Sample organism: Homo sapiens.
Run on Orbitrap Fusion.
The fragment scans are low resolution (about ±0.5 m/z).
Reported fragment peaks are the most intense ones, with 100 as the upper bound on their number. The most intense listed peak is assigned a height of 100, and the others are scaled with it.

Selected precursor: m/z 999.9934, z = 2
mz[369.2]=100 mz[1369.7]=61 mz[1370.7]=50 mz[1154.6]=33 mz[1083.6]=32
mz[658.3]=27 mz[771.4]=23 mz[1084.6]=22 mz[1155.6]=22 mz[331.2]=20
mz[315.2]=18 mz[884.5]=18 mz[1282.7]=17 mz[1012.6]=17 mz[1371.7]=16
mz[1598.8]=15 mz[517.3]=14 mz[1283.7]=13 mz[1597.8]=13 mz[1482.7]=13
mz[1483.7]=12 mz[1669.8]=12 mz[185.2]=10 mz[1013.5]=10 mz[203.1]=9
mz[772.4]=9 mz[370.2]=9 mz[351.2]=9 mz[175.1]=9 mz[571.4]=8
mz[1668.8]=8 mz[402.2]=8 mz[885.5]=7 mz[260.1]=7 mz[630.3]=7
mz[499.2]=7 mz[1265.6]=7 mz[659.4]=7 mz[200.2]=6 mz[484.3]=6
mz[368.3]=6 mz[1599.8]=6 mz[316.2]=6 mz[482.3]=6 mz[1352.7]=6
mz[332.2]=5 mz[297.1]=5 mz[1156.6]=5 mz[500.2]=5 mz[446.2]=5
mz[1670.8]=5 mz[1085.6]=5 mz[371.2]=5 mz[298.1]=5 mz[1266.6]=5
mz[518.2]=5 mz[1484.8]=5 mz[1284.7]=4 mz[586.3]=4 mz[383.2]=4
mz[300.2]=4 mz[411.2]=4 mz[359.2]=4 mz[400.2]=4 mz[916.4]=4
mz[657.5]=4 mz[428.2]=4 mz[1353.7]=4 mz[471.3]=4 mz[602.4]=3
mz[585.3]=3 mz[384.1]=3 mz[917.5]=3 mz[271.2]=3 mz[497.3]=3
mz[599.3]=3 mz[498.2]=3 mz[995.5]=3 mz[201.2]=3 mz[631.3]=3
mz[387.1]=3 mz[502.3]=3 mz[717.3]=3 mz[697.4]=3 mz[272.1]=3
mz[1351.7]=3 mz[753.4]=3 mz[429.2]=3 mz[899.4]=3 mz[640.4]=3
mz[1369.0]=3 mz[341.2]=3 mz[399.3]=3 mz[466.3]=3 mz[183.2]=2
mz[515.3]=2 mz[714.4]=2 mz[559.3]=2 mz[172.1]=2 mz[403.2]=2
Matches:
  AMQADISQAAQILSSDPSR[Label:13C(6)15N(4)] (99%)
Calculated monoisotopic mass: 1997.9716 Da
Cleavages seen: 17 of 18
Protein match: Lamina-associated polypeptide 2, isoform alpha (TMPO, P42166)
Protein positions: 592-610
Organism: Homo sapiens
Neutral mass: 1997.972 Da
Order not shown by the fragments: A1-M2
Explained peaks: 369.2 y3, 1369.7 y13, 1370.7 y13 isotope, 1154.6 y11, 1083.6 y10, 658.3 y6, 771.4 y7, 1084.6 y10 isotope, 1155.6 y11 isotope, 331.2 b3, 884.5 y8, 1282.7 y12, 1012.6 y9, 1598.8 y15 isotope, 517.3 b5, 1283.7 y12 isotope, 1597.8 y15, 1482.7 y14, 1483.7 y14 isotope, 185.2 y1, 1013.5 y9 isotope, 203.1 b2, 772.4 y7 isotope, 370.2 y3 isotope, 351.2 y3-H2O, 175.1 a2, 571.4 y5, 1668.8 y16, 402.2 b4, 885.5 y8 isotope, 630.3 b6, 499.2 b5-H2O, 1265.6 y12-NH3, 659.4 y6 isotope, 484.3 y4, 1352.7 y13-NH3, 1266.6 y12-NH3 isotope, 518.2 b5 isotope, 916.4 b9, 1353.7 y13-NH3 isotope, 602.4 a6, 995.5 y9-NH3, 631.3 b6 isotope, 717.3 b7, 272.1 y2, 1351.7 y13-H2O, 753.4 y7-H2O, 899.4 b9-NH3, 640.4 y6-H2O, 466.3 y4-H2O, 403.2 b4 isotope